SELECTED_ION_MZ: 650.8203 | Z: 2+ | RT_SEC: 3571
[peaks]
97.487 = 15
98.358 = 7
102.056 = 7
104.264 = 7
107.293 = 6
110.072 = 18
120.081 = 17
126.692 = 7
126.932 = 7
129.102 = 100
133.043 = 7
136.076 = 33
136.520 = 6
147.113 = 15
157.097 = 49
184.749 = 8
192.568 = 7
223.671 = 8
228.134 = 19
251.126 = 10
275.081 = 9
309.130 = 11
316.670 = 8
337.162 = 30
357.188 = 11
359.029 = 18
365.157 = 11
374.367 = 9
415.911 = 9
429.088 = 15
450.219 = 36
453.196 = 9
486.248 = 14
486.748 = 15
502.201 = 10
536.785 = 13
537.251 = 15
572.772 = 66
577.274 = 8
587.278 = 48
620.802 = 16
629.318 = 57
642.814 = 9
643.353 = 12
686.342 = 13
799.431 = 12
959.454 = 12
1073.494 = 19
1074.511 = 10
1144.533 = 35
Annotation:
y1+: 147.113
y4+: 450.219
y5+: 587.278
y6+: 686.342
y7+: 799.431
y8+: 959.454
y9+: 1073.494
y9++: 537.251
y10+: 1144.533
y10++: 572.772
b1+: 157.097
b2+: 228.134
b4+: 502.201
a1+: 129.102
internal NC(cam): 275.081
Imm-H: 110.072
Imm-C(cam): 133.043
Best hit: (carb)-IANC(cam)IVHSTDK
Reliability: firm
Mods: carbamylation on the N-terminus and carbamidomethylation on C4
Elemental formula: C53H89N17O19S
Cleavages seen: 8 of 10
Source protein: Serine/threonine-protein phosphatase 6 regulatory subunit 3 (PPP6R3, Q5H9R7)
Species: Homo sapiens
Observed mass: 1299.626 Da
Order not shown by the fragments: S8-D10

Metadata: Organism of origin: Homo sapiens. Experimental condition: strain: U2OS; extract: His10-SUMO-2 conjugate purification (denaturing). Proteins were cut into peptides with trypsin. How were the ions fragmented? By HCD.